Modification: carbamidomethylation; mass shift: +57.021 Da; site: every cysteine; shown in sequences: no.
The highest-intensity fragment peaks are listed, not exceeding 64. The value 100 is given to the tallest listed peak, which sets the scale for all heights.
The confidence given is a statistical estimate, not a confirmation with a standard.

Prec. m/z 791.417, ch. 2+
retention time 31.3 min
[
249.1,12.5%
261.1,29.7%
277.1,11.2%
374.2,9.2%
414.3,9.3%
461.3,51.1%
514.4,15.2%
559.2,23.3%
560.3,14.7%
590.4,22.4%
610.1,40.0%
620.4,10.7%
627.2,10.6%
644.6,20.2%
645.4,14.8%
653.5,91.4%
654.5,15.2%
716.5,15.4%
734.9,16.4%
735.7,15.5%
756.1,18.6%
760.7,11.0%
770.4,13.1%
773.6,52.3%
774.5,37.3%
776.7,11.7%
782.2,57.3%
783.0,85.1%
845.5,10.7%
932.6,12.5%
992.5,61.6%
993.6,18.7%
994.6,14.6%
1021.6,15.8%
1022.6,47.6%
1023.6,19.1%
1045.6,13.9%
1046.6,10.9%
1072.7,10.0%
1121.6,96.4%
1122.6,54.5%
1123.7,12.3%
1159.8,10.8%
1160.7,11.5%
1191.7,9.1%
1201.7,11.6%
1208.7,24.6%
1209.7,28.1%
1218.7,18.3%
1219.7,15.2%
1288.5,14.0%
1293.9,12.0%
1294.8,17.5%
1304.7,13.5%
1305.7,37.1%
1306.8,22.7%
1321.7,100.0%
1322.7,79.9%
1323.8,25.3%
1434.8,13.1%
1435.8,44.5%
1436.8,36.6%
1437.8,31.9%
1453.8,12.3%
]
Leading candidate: LYSPVRFEESINK
How sure: 0.99
Runners-up: none
Formula: C72H112N18O22 | Explained intensity: 63% | Bond coverage: 10 of 12 | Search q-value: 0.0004 | Precursor neutral mass: 1580.819 Da | Cleavage: one end was not made by the enzyme
Peak identities: 1321.7 -> b11, 1121.6 -> y9, 653.5 -> y11²⁺, 1322.7 -> b11 13C, 992.5 -> b8, 782.2 -> p-H2O²⁺, 1122.6 -> y9 13C, 461.3 -> y4 or b4, 1022.6 -> y8, 1435.8 -> b12, 610.1 -> y10²⁺, 1305.7 -> y11, 1436.8 -> b12 13C, 261.1 -> y2, 1208.7 -> b10, 1306.8 -> y11 13C, 590.4 -> y5, 644.6 -> y11-H2O²⁺, 1023.6 -> y8 13C, 993.6 -> b8 13C, 1218.7 -> y10, 734.9 -> y12²⁺, 716.5 -> b6, 1219.7 -> y10 13C, 560.3 -> b5, 1304.7 -> b11-NH3, 1201.7 -> y10-NH3, 277.1 -> b2, 845.5 -> b7-H2O, 374.2 -> y3

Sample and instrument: The sample is from Bacillus subtilis subsp. subtilis str. 168. The protease here was trypsin. Precursors were fragmented using CID. The fragment scans are low resolution (about ±0.5 m/z).